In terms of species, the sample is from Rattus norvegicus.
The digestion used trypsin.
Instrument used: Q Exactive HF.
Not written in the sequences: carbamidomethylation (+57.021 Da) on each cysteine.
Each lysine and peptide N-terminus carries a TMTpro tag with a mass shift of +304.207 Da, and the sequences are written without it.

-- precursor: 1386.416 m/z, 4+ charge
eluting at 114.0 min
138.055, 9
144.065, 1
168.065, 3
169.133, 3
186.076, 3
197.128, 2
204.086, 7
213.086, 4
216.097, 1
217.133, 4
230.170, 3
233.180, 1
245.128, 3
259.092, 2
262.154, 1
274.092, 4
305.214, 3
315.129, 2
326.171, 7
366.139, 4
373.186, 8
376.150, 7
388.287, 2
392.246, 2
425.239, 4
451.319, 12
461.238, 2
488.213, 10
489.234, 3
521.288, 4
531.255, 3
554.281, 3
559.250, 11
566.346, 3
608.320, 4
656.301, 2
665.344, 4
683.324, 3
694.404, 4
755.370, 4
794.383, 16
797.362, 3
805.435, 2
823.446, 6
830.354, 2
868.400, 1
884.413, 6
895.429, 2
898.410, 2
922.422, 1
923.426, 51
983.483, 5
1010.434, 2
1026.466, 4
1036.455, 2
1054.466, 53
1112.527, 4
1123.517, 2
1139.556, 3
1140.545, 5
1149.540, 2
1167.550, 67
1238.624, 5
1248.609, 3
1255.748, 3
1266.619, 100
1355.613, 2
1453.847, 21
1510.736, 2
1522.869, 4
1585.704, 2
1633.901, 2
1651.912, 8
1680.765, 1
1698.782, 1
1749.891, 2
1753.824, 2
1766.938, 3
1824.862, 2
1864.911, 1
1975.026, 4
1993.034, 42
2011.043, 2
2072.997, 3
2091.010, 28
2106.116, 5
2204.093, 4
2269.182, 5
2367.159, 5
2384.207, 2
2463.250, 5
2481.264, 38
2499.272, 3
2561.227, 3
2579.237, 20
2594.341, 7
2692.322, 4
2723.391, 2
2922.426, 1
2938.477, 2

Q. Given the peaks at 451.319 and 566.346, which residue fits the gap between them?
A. The gap comes to 115.027. The residue that fits is aspartate (D), residue mass 115.027.

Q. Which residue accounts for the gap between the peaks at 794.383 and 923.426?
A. The separation is 129.043, consistent with glutamate (E) at residue mass 129.043.

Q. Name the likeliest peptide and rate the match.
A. SESGEEMLVPFQDAPVEVEENTELPDYLPEDES[Phospho]PTKEQDK
Conf.: confident
Other possibilities: none found

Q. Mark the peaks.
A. 169.133 [internal VP-CO]; 197.128 [internal VP]; 213.086 [internal PD]; 216.097 [internal NT]; 217.133 [internal PF-CO]; 245.128 [internal PF]; 259.092 [internal EE]; 305.214 [tag ion]; 315.129 [internal QDA]; 326.171 [internal PVE]; 373.186 [internal PFQ]; 376.150 [internal PDY]; 392.246 [b1+]; 425.239 [internal PVEV]; 451.319 [y1+]; 488.213 [internal PFQD]; 489.234 [internal LPDY]; 521.288 [b2+]; 554.281 [internal PVEVE]; 559.250 [internal PFQDA]; 566.346 [y2+]; 608.320 [b3+]; 656.301 [internal PFQDAP]; 665.344 [b4+]; 683.324 [internal PVEVEE]; 694.404 [y3+]; 794.383 [b5+]; 805.435 [y4-H2O+]; 823.446 [y4+]; 895.429 [a6+]; 923.426 [b6+]; 1026.466 [a7+]; 1036.455 [b7-H2O+]; 1054.466 [b7+]; 1139.556 [a8+]; 1149.540 [b8-H2O+]; 1167.550 [b8+]; 1238.624 [a9+]; 1248.609 [b9-H2O+]; 1255.748 [y5+]; 1266.619 [b9+]; 1453.847 [y7+]; 1510.736 [b11+]; 1522.869 [y8-H3PO4+]; 1651.912 [y9-H3PO4+]; 1749.891 [y9+]; 1753.824 [b13+]; 1766.938 [y10-H3PO4+]; 1824.862 [b14+]; 1864.911 [y10+]; 1993.034 [y12-H3PO4+]; 2072.997 [y12-H2O+]; 2091.010 [y12+]; 2106.116 [y13-H3PO4+]; 2204.093 [y13+]; 2269.182 [y14-H3PO4+]; 2367.159 [y14+]; 2384.207 [y15-H3PO4+]; 2481.264 [y16-H3PO4+]; 2561.227 [y16-H2O+]; 2579.237 [y16+]; 2594.341 [y17-H3PO4+]; 2692.322 [y17+]; 2723.391 [y18-H3PO4+]; 2922.426 [y19+]; 2938.477 [y20-H3PO4+]

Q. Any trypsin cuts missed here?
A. 1, on the C-terminal side of K36.

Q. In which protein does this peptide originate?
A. Armadillo repeat-containing protein 1 (Armc1, A0A9K3Y717), residues 214 to 253.